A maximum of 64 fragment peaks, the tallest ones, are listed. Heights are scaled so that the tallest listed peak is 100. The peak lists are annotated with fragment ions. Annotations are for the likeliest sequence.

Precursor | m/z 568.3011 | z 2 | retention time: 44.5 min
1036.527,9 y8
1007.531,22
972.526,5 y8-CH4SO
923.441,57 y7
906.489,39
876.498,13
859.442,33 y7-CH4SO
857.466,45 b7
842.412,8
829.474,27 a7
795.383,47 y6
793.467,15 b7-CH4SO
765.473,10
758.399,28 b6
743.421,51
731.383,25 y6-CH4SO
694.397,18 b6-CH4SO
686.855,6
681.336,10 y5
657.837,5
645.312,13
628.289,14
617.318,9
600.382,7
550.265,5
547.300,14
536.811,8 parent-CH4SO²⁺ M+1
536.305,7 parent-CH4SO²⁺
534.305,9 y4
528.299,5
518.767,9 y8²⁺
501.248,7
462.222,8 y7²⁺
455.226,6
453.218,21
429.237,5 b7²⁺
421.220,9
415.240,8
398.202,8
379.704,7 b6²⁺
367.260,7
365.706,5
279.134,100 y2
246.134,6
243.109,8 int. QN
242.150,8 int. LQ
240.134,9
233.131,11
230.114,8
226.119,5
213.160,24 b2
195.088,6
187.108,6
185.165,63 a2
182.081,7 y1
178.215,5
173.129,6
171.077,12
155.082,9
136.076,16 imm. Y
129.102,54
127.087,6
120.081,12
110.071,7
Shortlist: {"VLQNM(ox)RVPY": 0.99}
Modified residues: oxidation on M5
Calculated monoisotopic mass: 1134.5856 Da
Order not fixed by the main ion series: none

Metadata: The sample originates from Homo sapiens. Experimental condition: extract: HLA-I bound peptides (immunoprecipitation). Enzyme field: none; sample not digested. Fragment spectra were generated by HCD and measured on Orbitrap Fusion Lumos.